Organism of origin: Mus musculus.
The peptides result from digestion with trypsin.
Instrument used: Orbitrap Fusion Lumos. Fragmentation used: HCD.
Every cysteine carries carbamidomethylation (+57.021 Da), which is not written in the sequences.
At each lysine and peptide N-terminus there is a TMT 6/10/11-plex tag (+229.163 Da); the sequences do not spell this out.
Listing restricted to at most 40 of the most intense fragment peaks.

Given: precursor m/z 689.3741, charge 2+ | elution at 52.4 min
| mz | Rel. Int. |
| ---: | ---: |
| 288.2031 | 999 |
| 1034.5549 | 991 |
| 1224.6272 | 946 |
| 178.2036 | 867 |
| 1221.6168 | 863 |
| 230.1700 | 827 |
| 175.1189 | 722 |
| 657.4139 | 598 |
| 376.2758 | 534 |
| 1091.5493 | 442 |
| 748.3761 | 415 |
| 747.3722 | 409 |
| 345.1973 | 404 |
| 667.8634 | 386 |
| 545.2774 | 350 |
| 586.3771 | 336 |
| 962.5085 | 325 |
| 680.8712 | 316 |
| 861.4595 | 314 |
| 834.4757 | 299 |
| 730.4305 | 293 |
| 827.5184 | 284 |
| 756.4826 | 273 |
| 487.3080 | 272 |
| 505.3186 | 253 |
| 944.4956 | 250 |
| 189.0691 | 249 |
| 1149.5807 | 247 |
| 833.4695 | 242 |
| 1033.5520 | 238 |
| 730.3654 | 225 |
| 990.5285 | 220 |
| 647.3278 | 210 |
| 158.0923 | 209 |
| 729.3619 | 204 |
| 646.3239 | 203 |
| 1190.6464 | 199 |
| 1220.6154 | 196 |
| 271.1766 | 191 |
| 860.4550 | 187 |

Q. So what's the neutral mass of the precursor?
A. Multiplying (m/z − 1.00728) by 2 gives a neutral mass of 1376.734 Da.

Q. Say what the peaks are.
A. 175.1189 [y(1)], 288.2031 [y(2)], 833.4695 [y(7)], 962.5085 [y(8)], 1033.5520 [y(9)], 345.1973 [b(1)], 545.2774 [b(3)], 646.3239 [b(4)], 747.3722 [b(5)], 860.4550 [b(6)], 158.0923 [y(1)-NH3], 271.1766 [y(2)-NH3], 944.4956 [y(8)-H2O], 729.3619 [b(5)-H2O], 230.1700 [cleaved tag]

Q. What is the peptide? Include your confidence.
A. DAETTLTELR - confident

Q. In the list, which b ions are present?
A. b1, b3, b4, b5 and b6.

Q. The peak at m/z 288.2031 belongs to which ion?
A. m/z 288.2031 is assigned as y(2), that is, the last 2 residues (LR), charge 1+.

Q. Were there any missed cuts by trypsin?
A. None.